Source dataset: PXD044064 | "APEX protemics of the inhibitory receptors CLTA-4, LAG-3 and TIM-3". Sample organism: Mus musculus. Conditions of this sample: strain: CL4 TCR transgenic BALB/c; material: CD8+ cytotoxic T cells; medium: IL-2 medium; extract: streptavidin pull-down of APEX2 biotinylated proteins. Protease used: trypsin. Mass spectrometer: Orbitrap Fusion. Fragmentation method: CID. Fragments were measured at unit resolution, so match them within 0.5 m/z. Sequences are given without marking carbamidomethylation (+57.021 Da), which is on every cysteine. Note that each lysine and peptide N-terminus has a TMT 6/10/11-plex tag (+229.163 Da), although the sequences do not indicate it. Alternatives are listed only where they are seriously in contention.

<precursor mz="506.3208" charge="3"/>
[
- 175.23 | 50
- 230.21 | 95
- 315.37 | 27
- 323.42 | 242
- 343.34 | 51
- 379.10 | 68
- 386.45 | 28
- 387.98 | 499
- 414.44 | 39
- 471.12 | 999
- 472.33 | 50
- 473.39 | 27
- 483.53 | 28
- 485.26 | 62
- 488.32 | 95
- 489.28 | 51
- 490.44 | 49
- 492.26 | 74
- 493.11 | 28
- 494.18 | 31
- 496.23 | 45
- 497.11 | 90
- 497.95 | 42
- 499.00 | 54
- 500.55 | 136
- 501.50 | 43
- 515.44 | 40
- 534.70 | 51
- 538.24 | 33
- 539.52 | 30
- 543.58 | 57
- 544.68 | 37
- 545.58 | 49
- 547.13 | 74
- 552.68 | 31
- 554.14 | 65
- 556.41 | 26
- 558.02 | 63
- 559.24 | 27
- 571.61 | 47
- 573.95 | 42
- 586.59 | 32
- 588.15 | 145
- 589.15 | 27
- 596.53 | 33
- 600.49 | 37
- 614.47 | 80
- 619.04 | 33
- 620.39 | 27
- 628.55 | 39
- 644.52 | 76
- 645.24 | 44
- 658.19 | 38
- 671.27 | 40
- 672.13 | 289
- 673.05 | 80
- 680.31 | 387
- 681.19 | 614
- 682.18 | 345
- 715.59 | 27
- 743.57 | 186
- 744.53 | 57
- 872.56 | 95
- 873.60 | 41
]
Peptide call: LEASIERIK
Reliability: 0.35
Close rivals: LTAEIDRLK - 0.30; none of these - 0.35
Different peptides fit this precursor.
Precursor neutral mass: 1515.941 Da
Matched peaks for the leading candidate: y4++ (387.98), y3++ (323.42), b5 (743.57), y8++ (588.15), parent-H2O+++ (500.55), b6 (872.56), b5 M+1 (744.53), b1 (343.34), b6 M+1 (873.60), a1 (315.37)